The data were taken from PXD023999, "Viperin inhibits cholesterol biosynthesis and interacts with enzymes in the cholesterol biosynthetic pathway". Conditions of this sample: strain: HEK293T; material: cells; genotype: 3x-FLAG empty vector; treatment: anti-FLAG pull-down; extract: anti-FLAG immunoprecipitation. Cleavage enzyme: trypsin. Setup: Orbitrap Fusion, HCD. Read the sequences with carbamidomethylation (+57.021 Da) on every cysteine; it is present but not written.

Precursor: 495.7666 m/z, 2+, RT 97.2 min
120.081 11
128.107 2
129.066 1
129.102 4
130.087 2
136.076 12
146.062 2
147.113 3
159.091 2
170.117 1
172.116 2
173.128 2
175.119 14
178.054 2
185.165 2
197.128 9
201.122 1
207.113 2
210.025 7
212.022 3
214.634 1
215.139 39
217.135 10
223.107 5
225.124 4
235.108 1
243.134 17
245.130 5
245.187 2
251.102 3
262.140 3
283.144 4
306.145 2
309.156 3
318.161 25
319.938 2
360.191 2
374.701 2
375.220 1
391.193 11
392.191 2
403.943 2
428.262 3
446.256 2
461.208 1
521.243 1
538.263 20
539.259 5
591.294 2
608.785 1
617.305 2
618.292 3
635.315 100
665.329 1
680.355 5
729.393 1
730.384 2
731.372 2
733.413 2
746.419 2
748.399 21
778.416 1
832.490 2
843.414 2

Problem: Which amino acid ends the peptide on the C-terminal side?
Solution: That is arginine (R).

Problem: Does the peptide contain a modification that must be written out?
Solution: No reportable modification.

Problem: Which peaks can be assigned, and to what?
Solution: y1 +R (175.12) | y3 +TD (391.19) | y4 +F (538.26) | y5 +P (635.32) | y5 2+ (318.16) | y6 +L (748.40) | y6 2+ (374.70) | b2 +EI (243.13) | y5-H2O (617.31) | y5-NH3 (618.29) | y5-H2O 2+ (309.16) | y6-H2O (730.38) | y6-NH3 (731.37) | b2-H2O (225.12) | a2 (215.14) | internal PF-CO (217.14) | internal PF (245.13) | imm F (120.08)

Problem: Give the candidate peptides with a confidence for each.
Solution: EILPFTDR (0.99)

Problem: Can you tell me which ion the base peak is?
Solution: m/z: 635.315 | Ion: y5 | Description: the last 5 residues (PFTDR), charge 1+

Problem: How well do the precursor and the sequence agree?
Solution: Expected m/z 495.7664; deviation +0.5 ppm.